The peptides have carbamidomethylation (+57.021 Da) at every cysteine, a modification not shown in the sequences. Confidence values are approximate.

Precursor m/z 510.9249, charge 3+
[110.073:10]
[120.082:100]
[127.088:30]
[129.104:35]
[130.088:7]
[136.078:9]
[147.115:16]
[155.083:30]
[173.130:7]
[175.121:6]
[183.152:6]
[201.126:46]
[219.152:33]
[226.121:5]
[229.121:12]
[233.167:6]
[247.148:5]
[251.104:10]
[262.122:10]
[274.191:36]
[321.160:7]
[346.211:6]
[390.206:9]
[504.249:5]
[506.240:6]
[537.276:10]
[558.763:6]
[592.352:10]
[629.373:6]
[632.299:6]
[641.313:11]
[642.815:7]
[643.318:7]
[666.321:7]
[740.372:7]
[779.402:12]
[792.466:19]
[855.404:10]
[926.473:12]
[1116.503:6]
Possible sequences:
1) GPLFNFDVHDDVR	near certain
Mods: none | Monoisotopic mass: 1529.7263 Da | Precursor error: +17.3 ppm | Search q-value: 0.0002 | Measured neutral mass: 1529.753 Da | Termini: one end was not made by the enzyme | Order not shown by the fragments: G1-P2, N5-F6
Matched peaks: 110.073 [imm. H]; 120.082 [imm. F]; 127.088 [a2]; 155.083 [b2]; 175.121 [y1]; 262.122 [internal FN]; 274.191 [y2]; 321.160 [y5 2+]; 504.249 [y4]; 558.763 [y9 2+]; 632.299 [y10 2+]; 641.313 [y5]; 740.372 [y6]; 855.404 [y7]

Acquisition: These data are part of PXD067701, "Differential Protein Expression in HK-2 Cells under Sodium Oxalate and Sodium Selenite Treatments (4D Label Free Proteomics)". Taxonomy: Homo sapiens. Conditions of this sample: strain: HK-2; material: cells; treatment: sodium oxalate. Proteolysis: trypsin. These are HCD spectra acquired on Q Exactive.